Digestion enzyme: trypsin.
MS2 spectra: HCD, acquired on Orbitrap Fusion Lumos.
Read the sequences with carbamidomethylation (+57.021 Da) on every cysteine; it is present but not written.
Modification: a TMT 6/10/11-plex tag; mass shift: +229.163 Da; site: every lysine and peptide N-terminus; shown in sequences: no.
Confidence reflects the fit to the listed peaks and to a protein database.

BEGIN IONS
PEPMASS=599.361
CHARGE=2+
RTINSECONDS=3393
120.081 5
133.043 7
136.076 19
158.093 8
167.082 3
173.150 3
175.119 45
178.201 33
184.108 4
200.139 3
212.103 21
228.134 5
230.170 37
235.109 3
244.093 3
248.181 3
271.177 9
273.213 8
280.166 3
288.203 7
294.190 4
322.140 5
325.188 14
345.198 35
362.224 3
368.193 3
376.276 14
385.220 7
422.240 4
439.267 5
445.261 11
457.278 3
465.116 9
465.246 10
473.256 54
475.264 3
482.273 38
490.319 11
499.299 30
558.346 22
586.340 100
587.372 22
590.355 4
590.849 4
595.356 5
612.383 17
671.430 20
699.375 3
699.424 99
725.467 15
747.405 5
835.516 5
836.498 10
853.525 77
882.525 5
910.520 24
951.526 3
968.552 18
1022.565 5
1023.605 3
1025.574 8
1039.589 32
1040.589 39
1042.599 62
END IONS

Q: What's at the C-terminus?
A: Arginine, i.e. R.

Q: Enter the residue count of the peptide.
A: Peptide length = 8 residues.

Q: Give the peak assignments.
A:
175.119 y1 +R
288.203 y2 +L
499.299 y4 +PN
612.383 y5 +L
725.467 y6 +L
853.525 y7 +Q
345.198 b1 +D
473.256 b2 +Q
586.340 b3 +L
699.424 b4 +L
910.520 b6 +PN
1023.605 b7 +L
158.093 y1-NH3
271.177 y2-NH3
385.220 y3-NH3
482.273 y4-NH3
595.356 y5-NH3
836.498 y7-NH3
445.261 a2
558.346 a3
671.430 a4
882.525 a6
590.355 precursor-H2O^2
590.849 precursor-NH3^2
184.108 internal PN-CO
200.139 internal NL-CO
212.103 internal PN
228.134 internal NL
325.188 internal LPN
230.170 intact tag

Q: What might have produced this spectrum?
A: DQLLPNLR (confidence 0.99)

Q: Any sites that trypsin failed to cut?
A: No missed cleavages.

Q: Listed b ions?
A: b1, b2, b3, b4, b6 and b7.

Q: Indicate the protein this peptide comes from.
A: Pterin-4-alpha-carbinolamine dehydratase (Pcbd1, P61458), residues 14 to 21.